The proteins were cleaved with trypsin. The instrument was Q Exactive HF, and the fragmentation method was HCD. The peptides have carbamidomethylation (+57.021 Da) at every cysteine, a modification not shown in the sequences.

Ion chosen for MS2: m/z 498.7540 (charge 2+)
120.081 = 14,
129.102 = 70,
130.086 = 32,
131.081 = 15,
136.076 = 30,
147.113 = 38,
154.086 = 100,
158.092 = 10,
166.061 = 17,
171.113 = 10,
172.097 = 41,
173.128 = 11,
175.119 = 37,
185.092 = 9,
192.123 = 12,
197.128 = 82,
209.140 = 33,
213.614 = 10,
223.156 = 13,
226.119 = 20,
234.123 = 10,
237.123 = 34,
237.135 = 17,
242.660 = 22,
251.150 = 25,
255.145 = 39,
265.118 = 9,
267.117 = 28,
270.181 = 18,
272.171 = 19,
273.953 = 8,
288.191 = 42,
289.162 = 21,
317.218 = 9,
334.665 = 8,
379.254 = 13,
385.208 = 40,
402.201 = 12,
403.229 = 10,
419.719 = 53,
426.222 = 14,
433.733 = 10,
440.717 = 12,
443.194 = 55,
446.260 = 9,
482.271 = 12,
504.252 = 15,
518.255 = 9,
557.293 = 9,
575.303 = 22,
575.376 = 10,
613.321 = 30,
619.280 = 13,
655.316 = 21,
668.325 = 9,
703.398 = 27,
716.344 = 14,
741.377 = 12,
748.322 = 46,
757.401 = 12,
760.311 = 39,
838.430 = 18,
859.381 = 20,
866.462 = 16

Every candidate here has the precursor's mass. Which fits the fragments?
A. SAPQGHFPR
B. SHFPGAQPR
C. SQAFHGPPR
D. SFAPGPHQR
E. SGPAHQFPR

A
Matched fragment ions of the b and y series: 6 for A, 2 for B, 2 for C, 1 for D and 2 for E.

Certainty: 99%
Ion assignments:
120.081: immonium F
131.081: a2
158.092: y1-NH3
175.119: y1
255.145: y2-NH3
272.171: y2
419.719: y7^2+
613.321: y5
741.377: y6
838.430: y7